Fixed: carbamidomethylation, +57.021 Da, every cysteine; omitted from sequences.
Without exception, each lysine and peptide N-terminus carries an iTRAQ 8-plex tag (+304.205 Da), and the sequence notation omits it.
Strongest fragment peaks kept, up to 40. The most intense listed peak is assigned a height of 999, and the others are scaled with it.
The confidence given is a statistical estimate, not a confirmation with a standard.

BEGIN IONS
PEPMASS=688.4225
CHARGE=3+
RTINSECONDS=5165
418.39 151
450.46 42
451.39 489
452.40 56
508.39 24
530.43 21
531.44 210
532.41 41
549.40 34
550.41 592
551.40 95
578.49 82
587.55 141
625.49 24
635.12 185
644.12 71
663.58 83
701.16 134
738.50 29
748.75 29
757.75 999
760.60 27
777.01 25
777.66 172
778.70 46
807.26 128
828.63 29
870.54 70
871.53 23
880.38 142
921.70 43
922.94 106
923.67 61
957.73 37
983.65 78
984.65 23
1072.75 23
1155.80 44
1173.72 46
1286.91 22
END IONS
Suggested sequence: ILPSLEDTLNLVK (0.99)
Formula: C80[13C]14H163N21[15N]2O27
Monoisotopic mass: 2062.2499 Da
Precursor mass error: -2.1 ppm
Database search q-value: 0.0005
Stretches of unproven order: P3-L5
Marked peaks:
m/z 757.75: b11++
m/z 550.41: y2
m/z 451.39: y1
m/z 531.44: b2
m/z 635.12: b9-H2O++
m/z 777.66: y4
m/z 418.39: b1
m/z 587.55: b8++
m/z 701.16: b10++
m/z 807.26: b12++
m/z 551.40: y2 isotope
m/z 663.58: y3
m/z 578.49: b8-H2O++
m/z 644.12: b9++
m/z 452.40: y1 isotope
m/z 778.70: y4 isotope
m/z 1173.72: b8
m/z 1155.80: b8-H2O
m/z 957.73: b6
m/z 828.63: b5
m/z 760.60: y4-NH3
m/z 1072.75: b7
m/z 1286.91: b9

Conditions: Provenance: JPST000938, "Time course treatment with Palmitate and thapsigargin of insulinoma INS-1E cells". This sample is of Rattus rattus origin. The sample: material: INS-1E insulinoma cells; strain: INS-1E. Proteins were digested with trypsin. MS instrument: LTQ Orbitrap Velos | fragmentation: CID. Fragment tolerance: 0.5 m/z.